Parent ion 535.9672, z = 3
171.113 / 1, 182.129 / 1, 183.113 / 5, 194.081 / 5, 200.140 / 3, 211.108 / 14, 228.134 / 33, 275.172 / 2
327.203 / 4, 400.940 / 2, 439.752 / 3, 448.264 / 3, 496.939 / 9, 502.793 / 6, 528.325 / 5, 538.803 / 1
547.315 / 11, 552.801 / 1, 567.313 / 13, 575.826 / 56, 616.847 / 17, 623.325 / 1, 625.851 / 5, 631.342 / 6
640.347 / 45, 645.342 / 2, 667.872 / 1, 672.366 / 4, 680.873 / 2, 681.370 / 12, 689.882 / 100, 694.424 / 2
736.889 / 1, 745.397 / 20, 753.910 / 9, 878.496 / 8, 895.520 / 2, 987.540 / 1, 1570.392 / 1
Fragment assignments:
- 200.140: a2
- 211.108: b2-NH3
- 228.134: b2
- 275.172: y2
- 327.203: b3
- 439.752: y7-NH3++
- 448.264: y7++
- 528.325: y4
- 538.803: y9-NH3++
- 547.315: y9++
- 567.313: y10-NH3++
- 575.826: y10++
- 631.342: y11-H2O++
- 640.347: y11++
- 680.873: y12-H2O++
- 681.370: y12-NH3++
- 689.882: y12++
- 745.397: y13-NH3++
- 753.910: y13++
- 878.496: y7-NH3
- 895.520: y7
Putative peptide: VQVEGPTPNRPRKQ
Match probability: 99%
Formula: C68H116N24O21
Theoretical neutral mass: 1604.8747 Da
Precursor error: +3.2 ppm
Explained intensity: 84%
Cleavages seen: 8 of 13
Taxon: Mus musculus

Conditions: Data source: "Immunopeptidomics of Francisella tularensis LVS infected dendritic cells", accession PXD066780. Data were acquired on peptides that had not been treated with a protease. The data come from Q Exactive.